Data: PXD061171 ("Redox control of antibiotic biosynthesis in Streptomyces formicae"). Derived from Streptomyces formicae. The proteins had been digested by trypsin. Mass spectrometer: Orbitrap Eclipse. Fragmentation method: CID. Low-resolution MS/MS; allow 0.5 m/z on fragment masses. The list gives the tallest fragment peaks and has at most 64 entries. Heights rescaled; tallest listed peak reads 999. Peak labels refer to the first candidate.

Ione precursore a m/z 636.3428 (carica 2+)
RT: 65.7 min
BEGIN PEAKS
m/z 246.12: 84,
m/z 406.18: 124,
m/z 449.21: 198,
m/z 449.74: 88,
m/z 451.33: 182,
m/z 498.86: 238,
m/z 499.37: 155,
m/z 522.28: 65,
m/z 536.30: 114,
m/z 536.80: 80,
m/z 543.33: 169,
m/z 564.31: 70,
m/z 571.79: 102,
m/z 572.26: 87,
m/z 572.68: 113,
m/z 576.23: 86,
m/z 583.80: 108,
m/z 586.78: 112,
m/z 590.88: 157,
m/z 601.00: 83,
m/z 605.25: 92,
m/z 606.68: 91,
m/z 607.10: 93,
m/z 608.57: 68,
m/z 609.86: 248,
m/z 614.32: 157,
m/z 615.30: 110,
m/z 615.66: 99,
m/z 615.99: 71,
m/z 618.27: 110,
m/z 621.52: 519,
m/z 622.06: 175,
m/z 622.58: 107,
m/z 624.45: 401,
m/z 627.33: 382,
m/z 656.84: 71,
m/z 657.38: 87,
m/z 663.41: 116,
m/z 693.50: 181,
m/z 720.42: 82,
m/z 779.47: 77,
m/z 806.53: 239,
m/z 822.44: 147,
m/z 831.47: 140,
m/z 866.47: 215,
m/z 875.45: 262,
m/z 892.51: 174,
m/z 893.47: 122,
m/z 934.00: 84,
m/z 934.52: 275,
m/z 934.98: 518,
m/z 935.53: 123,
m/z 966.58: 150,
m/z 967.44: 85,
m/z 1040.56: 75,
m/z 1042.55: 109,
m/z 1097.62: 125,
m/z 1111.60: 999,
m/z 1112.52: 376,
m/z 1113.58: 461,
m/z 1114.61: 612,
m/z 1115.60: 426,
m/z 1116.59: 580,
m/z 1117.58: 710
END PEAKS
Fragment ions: 779.47 y6, 866.47 y7, 406.18 b1, 693.50 b4, 806.53 b5, 966.58 b6, 1097.62 b7, 449.21 y3-NH3, 627.33 precursor-H2O²⁺, 967.44 b6 isotope
Call: (+304.21)-TSSILC(+57.02)MR (prob. 90%)
Molecular formula: C46[13C]7H95N13[15N]2O16S2 | Theoretical neutral mass: 1270.6698 Da | Precursor mass error: +1.0 ppm | Intensity explained: 14% | Bonds covered: 6 of 7 | Source protein: cAMP-binding proteins-catabolite gene activator and regulatory subunit of cAMP-dependent protein kinase (KY5_0683, A0A291Q1T7) | Position in protein: 395-402 | Protein's organism: Streptomyces formicae | Residues whose order the peaks leave open: S3-I4